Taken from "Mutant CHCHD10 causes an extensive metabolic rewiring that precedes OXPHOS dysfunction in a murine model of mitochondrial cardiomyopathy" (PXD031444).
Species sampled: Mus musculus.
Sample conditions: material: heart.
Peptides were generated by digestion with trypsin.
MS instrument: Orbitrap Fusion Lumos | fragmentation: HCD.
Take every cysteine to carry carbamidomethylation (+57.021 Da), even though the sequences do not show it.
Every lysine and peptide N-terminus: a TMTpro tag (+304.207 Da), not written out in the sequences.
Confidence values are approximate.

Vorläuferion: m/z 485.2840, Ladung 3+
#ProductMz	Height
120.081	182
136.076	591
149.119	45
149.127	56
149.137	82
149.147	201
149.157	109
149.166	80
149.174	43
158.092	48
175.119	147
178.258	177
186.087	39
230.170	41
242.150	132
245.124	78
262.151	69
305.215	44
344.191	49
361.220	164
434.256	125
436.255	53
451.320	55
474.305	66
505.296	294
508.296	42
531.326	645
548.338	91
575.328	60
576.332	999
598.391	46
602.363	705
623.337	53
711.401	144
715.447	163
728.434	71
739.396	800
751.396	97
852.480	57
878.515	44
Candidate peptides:
* EAAYLAGLVSR | near certain, 99%
PTMs: only the fixed ones; Formula: C59[13C]7H109N15[15N]2O19; Explained intensity: 78%; Cleavages seen: 10 of 10; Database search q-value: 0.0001; From protein: Heat shock 70 kDa protein 12B (Hspa12b, Q9CZJ2); Position in protein: 221-231; Organism: Mus musculus; Neutral mass: 1452.830 Da; Residues the ladder does not order: none
Ion assignments:
136.076	imm(Y)
158.092	y1-17
175.119	y1
242.150	LAG internal
245.124	y2-17
262.151	y2
305.215	tag ion
344.191	y3-17
361.220	y3
434.256	b1
474.305	y4
505.296	b2
531.326	y5
548.338	a3
576.332	b3
602.363	y6
711.401	a4
715.447	y7
739.396	b4
852.480	b5
878.515	y8